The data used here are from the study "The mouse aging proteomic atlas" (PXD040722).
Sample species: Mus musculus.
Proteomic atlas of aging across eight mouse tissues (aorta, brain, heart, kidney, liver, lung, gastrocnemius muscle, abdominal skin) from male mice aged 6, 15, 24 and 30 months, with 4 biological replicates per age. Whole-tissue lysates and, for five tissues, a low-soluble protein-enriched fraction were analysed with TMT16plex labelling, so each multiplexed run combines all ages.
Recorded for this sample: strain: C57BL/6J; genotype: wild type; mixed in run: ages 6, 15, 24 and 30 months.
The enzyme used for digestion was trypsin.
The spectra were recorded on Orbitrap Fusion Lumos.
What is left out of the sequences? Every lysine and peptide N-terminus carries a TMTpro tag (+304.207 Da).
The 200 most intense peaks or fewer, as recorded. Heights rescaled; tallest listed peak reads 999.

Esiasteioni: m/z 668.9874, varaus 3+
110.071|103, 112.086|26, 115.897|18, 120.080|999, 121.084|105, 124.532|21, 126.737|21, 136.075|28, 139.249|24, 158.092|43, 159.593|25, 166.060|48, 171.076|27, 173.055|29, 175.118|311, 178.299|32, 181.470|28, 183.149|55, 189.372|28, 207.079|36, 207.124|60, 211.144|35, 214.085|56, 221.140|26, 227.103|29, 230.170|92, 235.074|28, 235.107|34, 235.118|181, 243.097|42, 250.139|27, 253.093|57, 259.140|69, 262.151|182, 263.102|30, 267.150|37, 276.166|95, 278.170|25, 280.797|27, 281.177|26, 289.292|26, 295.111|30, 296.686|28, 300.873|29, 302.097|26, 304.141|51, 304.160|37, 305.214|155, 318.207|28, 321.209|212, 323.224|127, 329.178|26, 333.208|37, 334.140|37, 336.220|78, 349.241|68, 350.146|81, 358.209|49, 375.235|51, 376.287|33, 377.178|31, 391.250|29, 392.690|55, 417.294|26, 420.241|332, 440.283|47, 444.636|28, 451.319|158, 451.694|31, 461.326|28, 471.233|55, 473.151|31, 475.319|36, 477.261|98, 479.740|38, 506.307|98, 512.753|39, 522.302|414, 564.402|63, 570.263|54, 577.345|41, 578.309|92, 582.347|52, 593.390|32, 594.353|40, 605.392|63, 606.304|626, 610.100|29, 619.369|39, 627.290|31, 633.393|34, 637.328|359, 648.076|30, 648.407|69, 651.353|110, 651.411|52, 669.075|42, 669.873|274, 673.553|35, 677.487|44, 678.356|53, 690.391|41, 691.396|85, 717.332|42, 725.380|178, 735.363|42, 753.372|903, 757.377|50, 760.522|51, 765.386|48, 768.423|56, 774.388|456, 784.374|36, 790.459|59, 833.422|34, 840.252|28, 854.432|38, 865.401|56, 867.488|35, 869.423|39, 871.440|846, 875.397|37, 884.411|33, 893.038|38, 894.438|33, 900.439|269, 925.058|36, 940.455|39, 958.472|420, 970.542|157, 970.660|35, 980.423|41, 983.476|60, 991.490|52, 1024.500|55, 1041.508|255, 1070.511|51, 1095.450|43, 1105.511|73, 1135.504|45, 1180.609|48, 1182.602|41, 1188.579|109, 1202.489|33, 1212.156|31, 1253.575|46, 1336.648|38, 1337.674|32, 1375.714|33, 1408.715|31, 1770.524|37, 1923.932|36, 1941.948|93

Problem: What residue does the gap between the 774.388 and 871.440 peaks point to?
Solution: Spacing 97.052 -> proline (P), residue mass 97.053.

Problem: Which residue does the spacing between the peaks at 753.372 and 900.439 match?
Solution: The separation is 147.067, consistent with phenylalanine (F) at residue mass 147.068.

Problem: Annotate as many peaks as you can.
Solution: 175.118 (y1 +R), 276.166 (y2 +T), 375.235 (y3 +V), 522.302 (y4 +F), 637.328 (y5 +D), 774.388 (y6 +H), 871.440 (y7 +P), 958.472 (y8 +S), 479.740 (y8²⁺), 1105.511 (y9 +M(ox)), 420.241 (b1 +N(deam)), 477.261 (b2 +G), 606.304 (b3 +E), 753.372 (b4 +F), 900.439 (b5 +F), 865.401 (b12²⁺), 158.092 (y1-NH3), 259.140 (y2-NH3), 358.209 (y3-NH3), 940.455 (y8-H2O), 1041.508 (y9-CH4SO), 1188.579 (y10-CH4SO), 735.363 (b4-H2O), 983.476 (b6-CH4SO), 1070.511 (b7-CH4SO), 578.309 (a3), 725.380 (a4), 207.079 (int(M(ox)S-CO)), 207.124 (int(PH-CO)), 235.074 (int(M(ox)S)), 235.107 (int(DF-CO)), 235.118 (int(PH)), 253.093 (int(HD)), 263.102 (int(DF)), 295.111 (int(FM(ox))), 334.140 (int(GEF)), 350.146 (int(PHD)), 110.071 (immonium H), 112.086 (immonium R-NH3), 120.080 (immonium F), 305.214 (intact tag), 121.084 (immonium F isotope)

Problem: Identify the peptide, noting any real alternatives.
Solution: N(deam)GEFFM(ox)SPHDFVTR
Confidence in the match: very high

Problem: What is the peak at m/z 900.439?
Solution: At m/z 900.439: b5, corresponding to the first 5 residues (NGEFF), charge 1+.

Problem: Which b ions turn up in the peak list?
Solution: b1, b2, b3, b4, b5 and b12.

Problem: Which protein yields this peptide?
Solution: Electrogenic aspartate/glutamate antiporter SLC25A13, mitochondrial (Slc25a13, Q9QXX4), residues 30 to 43.

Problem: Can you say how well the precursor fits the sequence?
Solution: Referenced to the computed m/z of 668.9863, the error is +1.6 ppm.